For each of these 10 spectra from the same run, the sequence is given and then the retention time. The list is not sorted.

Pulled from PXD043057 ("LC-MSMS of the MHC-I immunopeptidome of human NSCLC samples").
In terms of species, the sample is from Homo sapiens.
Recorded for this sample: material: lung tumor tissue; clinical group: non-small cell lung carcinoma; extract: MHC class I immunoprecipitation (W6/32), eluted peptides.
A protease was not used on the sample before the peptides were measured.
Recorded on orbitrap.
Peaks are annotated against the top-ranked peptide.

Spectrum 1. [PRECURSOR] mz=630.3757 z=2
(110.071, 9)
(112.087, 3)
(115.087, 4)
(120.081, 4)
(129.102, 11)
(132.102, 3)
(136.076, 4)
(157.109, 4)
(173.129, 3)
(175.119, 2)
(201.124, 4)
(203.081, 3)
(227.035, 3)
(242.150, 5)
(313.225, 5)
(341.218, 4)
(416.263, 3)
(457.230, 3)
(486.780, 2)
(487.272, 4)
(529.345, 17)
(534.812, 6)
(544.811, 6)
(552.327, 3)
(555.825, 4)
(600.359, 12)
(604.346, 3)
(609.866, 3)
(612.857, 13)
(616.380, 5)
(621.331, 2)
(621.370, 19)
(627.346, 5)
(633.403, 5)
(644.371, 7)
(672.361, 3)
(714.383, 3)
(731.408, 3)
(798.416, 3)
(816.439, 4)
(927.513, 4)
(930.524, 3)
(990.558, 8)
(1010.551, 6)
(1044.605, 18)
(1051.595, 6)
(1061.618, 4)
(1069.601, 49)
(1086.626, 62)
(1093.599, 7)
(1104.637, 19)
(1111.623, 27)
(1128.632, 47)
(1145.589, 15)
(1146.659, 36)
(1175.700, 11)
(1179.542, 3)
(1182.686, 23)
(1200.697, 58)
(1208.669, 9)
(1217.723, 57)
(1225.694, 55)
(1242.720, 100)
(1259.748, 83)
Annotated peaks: 132.102 = y1+ | 529.345 = y4+ | 644.371 = y5+ | 552.327 = y8++ | 616.380 = b4+ | 731.408 = b5+ | 486.780 = b7++ | 627.346 = y5-NH3+ | 930.524 = y7-NH3+ | 1086.626 = y8-NH3+ | 714.383 = b5-NH3+ | 1111.623 = b8-NH3+ | 555.825 = b8-H2O++ | 621.370 = parent-H2O++ | 1259.748 = parent+ | 112.087 = immonium R-NH3 | 120.081 = immonium F
Likeliest peptide: RRFRDQIRL - 0.99
RT (min): 35.3

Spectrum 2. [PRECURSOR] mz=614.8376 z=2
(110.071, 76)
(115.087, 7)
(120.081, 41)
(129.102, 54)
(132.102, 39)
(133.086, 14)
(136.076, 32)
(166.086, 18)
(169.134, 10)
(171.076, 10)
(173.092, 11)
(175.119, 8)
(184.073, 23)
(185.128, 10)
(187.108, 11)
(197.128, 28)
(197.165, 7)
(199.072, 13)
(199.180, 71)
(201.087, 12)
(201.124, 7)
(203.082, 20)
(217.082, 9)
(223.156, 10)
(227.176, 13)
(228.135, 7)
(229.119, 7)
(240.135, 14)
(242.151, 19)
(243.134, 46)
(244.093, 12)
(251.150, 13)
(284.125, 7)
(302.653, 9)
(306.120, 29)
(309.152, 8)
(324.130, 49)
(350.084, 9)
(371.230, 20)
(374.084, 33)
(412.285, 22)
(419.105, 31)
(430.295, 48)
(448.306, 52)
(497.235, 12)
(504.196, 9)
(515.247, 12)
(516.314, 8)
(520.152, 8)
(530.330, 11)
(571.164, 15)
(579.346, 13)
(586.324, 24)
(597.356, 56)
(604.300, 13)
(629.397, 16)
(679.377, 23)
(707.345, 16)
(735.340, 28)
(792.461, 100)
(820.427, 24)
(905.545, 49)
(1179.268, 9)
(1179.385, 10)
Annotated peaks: 132.102 = y1+ | 530.330 = y4+ | 629.397 = y5+ | 792.461 = y6+ | 905.545 = y7+ | 586.324 = y9++ | 324.130 = b3+ | 306.120 = b3-H2O+ | 110.071 = immonium H | 136.076 = immonium Y
Likeliest peptide: GEHLYVLERL - 0.99
RT (min): 59.7

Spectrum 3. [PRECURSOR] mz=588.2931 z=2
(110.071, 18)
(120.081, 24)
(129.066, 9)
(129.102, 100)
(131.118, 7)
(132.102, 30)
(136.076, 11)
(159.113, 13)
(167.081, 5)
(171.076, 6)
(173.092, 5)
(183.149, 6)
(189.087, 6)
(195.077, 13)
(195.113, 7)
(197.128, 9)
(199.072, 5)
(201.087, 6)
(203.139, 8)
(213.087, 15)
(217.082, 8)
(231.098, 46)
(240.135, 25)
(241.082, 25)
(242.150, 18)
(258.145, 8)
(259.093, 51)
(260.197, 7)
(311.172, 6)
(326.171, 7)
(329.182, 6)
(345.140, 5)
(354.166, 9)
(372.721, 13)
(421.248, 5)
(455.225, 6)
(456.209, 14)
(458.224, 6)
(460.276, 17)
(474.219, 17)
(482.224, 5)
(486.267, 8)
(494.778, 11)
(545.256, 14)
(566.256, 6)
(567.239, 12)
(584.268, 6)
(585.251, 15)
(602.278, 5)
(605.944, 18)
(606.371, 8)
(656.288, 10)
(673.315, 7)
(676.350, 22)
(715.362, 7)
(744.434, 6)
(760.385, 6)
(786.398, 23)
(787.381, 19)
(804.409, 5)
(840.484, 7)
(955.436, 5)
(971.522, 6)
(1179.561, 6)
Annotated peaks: 132.102 = y1+ | 203.139 = y2+ | 460.276 = y4+ | 676.350 = y6+ | 804.409 = y7+ | 259.093 = b2+ | 786.398 = y7-H2O+ | 787.381 = y7-NH3+ | 241.082 = b2-H2O+ | 354.166 = b3-H2O+ | 482.224 = b4-H2O+ | 955.436 = b8-H2O+ | 231.098 = a2+ | 311.172 = internal-IQS-H2O | 329.182 = internal-IQS | 345.140 = internal-QSE | 458.224 = internal-EIQS | 474.219 = internal-SEKE
Likeliest peptide: EEIQSEKEAL - 0.99
RT (min): 30.7

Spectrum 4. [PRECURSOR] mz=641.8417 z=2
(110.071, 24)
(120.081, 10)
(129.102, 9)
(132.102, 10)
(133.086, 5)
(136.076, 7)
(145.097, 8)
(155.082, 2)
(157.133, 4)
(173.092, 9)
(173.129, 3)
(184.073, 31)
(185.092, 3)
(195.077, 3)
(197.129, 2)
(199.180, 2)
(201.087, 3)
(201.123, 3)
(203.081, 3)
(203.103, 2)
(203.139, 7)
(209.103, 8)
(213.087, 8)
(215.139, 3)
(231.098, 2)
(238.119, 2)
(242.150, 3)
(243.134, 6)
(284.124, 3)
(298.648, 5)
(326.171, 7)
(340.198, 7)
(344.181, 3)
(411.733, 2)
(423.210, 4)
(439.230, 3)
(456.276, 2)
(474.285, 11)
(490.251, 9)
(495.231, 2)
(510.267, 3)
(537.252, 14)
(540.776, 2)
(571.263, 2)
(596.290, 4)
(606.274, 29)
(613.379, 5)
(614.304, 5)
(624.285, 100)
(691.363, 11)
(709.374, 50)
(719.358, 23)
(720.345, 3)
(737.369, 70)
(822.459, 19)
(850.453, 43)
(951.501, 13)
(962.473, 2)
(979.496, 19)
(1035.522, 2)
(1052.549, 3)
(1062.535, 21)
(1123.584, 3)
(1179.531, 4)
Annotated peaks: 132.102 = y1+ | 203.139 = y2+ | 423.210 = b3+ | 537.252 = b4+ | 624.285 = b5+ | 737.369 = b6+ | 850.453 = b7+ | 979.496 = b8+ | 490.251 = b8++ | 540.776 = b9++ | 606.274 = b5-H2O+ | 719.358 = b6-H2O+ | 720.345 = b6-NH3+ | 962.473 = b8-NH3+ | 1062.535 = b9-H2O+ | 596.290 = a5+ | 709.374 = a6+ | 822.459 = a7+ | 951.501 = a8+ | 145.097 = internal-TA-CO | 155.082 = internal-TA-H2O | 173.092 = internal-TA | 173.129 = internal-SI-CO | 201.123 = internal-SI | 203.103 = internal-ET-CO | 213.087 = internal-ET-H2O | 215.139 = internal-LE-CO | 231.098 = internal-ET | 243.134 = internal-LE | 326.171 = internal-LET-H2O | 344.181 = internal-LET | 110.071 = immonium H
Likeliest peptide: REHNSILETAL - 0.99
RT (min): 51.7

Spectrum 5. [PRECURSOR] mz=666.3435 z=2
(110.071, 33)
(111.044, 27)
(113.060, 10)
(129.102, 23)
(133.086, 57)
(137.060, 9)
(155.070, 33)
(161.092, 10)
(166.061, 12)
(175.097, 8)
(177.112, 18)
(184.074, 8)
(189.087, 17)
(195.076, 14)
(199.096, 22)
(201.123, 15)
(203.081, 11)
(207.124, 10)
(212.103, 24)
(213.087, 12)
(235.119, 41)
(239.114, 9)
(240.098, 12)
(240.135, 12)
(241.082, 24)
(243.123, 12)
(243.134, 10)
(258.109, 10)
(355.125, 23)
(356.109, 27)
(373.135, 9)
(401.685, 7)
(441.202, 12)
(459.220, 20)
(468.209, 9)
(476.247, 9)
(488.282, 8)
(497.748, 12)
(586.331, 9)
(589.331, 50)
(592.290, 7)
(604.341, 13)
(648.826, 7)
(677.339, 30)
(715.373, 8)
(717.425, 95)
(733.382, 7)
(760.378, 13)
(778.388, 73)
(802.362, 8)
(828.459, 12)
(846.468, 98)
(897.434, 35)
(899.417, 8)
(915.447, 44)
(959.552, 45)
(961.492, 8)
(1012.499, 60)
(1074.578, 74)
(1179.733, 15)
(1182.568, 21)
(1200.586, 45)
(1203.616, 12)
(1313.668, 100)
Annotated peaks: 488.282 = y4+ | 589.331 = y5+ | 717.425 = y6+ | 846.468 = y7+ | 959.552 = y8+ | 1074.578 = y9+ | 1203.616 = y10+ | 258.109 = b2+ | 373.135 = b3+ | 1200.586 = b10+ | 243.134 = y2-H2O+ | 828.459 = y7-H2O+ | 240.098 = b2-H2O+ | 241.082 = b2-NH3+ | 355.125 = b3-H2O+ | 356.109 = b3-NH3+ | 468.209 = b4-H2O+ | 1182.568 = b10-H2O+
Likeliest peptide: QEDLEKTRAEL - 0.99
RT (min): 33.6

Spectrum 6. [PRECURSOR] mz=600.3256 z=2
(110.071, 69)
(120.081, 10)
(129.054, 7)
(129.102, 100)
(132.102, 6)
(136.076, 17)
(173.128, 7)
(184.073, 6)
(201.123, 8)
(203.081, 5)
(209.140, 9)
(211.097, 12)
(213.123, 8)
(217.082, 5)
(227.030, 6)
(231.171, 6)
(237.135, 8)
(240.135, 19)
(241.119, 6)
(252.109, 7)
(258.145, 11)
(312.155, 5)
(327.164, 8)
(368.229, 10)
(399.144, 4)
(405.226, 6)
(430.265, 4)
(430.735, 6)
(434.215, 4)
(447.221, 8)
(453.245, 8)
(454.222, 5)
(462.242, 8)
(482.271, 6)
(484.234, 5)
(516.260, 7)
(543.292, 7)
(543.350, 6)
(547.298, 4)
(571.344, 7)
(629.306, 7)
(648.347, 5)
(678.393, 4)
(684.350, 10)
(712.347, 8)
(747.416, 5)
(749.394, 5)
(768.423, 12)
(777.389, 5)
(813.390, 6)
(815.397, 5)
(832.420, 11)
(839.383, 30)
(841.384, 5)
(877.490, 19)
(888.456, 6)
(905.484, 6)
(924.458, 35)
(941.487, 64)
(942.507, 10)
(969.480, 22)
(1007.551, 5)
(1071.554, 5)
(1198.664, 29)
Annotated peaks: 132.102 = y1+ | 231.171 = y2+ | 368.229 = y3+ | 482.271 = y4+ | 629.306 = y5+ | 942.507 = y8+ | 1071.554 = y9+ | 258.145 = b2+ | 571.344 = b5+ | 832.420 = b7+ | 969.480 = b8+ | 678.393 = y6-CH4SO+ | 1007.551 = y9-CH4SO+ | 240.135 = b2-H2O+ | 241.119 = b2-NH3+ | 327.164 = b3-H2O+ | 768.423 = b7-CH4SO+ | 815.397 = b7-NH3+ | 905.484 = b8-CH4SO+ | 543.350 = a5+ | 941.487 = a8+ | 399.144 = internal-M(ox)NH | 110.071 = immonium H
Likeliest peptide: KESLIM(ox)NHVL - 0.99
RT (min): 42.5

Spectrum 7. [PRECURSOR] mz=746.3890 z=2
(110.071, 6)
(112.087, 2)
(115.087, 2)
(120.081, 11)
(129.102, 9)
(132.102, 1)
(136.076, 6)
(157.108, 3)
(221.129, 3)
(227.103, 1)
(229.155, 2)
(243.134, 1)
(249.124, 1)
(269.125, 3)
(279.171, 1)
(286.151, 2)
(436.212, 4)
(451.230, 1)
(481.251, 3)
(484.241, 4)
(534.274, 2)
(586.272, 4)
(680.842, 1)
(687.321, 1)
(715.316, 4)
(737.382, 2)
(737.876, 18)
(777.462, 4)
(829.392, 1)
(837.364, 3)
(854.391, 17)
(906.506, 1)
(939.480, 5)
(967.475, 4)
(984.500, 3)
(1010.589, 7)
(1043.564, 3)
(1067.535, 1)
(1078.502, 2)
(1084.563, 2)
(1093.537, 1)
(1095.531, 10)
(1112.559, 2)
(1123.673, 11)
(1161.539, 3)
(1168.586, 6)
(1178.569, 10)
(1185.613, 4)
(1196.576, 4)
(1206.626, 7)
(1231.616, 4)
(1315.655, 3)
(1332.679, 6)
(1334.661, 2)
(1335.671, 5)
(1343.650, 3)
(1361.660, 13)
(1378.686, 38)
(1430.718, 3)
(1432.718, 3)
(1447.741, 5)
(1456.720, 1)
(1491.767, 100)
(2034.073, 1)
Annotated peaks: 132.102 = y1+ | 279.171 = y2+ | 777.462 = y6+ | 906.506 = y7+ | 1043.564 = y8+ | 1206.626 = y9+ | 1335.671 = y10+ | 286.151 = b2+ | 586.272 = b4+ | 715.316 = b5+ | 436.212 = b6++ | 984.500 = b7+ | 1112.559 = b8+ | 680.842 = b10++ | 269.125 = b2-NH3+ | 854.391 = b6-NH3+ | 967.475 = b7-NH3+ | 484.241 = b7-NH3++ | 1095.531 = b8-NH3+ | 1196.576 = b9-NH3+ | 1343.650 = b10-NH3+ | 687.321 = a5+ | 1084.563 = a8+ | 737.382 = parent-H2O++ | 737.876 = parent-NH3++ | 1491.767 = parent+ | 110.071 = immonium H | 112.087 = immonium R-NH3 | 120.081 = immonium F | 136.076 = immonium Y
Likeliest peptide: REYHERLQTFL - 0.99
RT (min): 49.0

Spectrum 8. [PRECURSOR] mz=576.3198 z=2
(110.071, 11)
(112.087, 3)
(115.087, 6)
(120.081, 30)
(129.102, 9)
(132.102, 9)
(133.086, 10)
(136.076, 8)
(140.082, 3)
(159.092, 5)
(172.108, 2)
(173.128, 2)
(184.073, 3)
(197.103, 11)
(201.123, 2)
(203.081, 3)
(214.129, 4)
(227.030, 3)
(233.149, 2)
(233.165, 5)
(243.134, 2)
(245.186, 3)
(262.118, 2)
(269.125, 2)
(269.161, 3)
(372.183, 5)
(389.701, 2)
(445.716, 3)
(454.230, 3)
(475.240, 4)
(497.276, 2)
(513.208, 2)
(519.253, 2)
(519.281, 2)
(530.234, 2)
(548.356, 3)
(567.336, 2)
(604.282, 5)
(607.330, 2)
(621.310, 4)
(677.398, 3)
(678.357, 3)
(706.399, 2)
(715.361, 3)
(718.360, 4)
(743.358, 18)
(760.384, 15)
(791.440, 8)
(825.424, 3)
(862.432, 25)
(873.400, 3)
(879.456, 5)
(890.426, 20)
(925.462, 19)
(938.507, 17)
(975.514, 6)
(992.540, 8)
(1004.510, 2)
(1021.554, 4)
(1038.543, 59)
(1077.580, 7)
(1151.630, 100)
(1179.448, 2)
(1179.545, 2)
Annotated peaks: 132.102 = y1+ | 245.186 = y2+ | 548.356 = y4+ | 677.398 = y5+ | 791.440 = y6+ | 938.507 = y7+ | 214.129 = b2+ | 475.240 = b4+ | 604.282 = b5+ | 760.384 = b6+ | 454.230 = b7++ | 1077.580 = y8-NH3+ | 197.103 = b2-NH3+ | 743.358 = b6-NH3+ | 372.183 = b6-NH3++ | 890.426 = b7-NH3+ | 445.716 = b7-NH3++ | 1151.630 = parent+ | 112.087 = immonium R-NH3 | 120.081 = immonium F
Likeliest peptide: GRFNERFIL - 0.99
RT (min): 58.9

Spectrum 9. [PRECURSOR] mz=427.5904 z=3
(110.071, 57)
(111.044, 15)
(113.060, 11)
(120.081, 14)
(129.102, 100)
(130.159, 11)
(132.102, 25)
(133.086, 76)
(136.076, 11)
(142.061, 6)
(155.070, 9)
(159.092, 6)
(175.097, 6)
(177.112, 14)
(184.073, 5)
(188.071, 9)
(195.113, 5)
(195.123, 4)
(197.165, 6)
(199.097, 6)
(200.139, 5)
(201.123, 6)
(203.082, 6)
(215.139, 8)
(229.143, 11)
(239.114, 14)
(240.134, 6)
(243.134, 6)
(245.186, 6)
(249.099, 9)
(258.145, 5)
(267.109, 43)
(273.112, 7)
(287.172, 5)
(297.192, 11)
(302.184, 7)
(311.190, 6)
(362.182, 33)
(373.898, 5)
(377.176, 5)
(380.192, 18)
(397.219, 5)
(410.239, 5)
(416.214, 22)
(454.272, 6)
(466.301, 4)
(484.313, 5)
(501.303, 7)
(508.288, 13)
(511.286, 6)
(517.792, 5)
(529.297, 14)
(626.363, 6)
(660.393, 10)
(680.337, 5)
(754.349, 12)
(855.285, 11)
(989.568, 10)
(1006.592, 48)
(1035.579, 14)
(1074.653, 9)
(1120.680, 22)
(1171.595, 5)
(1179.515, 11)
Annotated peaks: 132.102 = y1+ | 245.186 = y2+ | 660.393 = y6+ | 267.109 = b2+ | 380.192 = b3+ | 508.288 = b4+ | 311.190 = b5++ | 454.272 = b8++ | 484.313 = y4-H2O+ | 249.099 = b2-H2O+ | 362.182 = b3-H2O+ | 302.184 = b5-H2O++ | 239.114 = a2+ | 287.172 = internal-SAK | 416.214 = internal-SAKE | 110.071 = immonium H
Likeliest peptide: HELKISAKELL - 0.99
RT (min): 49.3

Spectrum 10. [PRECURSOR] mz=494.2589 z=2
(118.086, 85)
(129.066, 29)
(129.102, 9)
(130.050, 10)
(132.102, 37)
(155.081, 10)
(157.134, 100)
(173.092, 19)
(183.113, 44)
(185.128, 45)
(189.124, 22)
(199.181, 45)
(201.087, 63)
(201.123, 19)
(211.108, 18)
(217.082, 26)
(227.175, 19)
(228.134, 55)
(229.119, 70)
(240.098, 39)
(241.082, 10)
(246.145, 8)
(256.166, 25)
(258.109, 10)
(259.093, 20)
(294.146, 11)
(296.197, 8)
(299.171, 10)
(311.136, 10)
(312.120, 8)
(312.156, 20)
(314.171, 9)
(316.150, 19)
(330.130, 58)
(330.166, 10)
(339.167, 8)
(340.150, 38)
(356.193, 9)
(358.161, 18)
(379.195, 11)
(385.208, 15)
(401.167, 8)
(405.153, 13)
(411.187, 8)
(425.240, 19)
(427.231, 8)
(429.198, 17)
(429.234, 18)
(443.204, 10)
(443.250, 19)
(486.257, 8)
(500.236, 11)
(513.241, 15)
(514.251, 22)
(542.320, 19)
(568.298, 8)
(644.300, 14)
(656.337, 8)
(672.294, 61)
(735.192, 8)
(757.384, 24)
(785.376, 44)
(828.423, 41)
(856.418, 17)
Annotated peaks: 132.102 = y1+ | 201.087 = b2+ | 429.198 = b4+ | 500.236 = b5+ | 656.337 = b6+ | 785.376 = b7+ | 856.418 = b8+ | 185.128 = y2-H2O+ | 314.171 = y3-H2O+ | 411.187 = b4-H2O+ | 173.092 = a2+ | 757.384 = a7+ | 828.423 = a8+
Likeliest peptide: EAVEAREAI - 0.95
RT (min): 43.3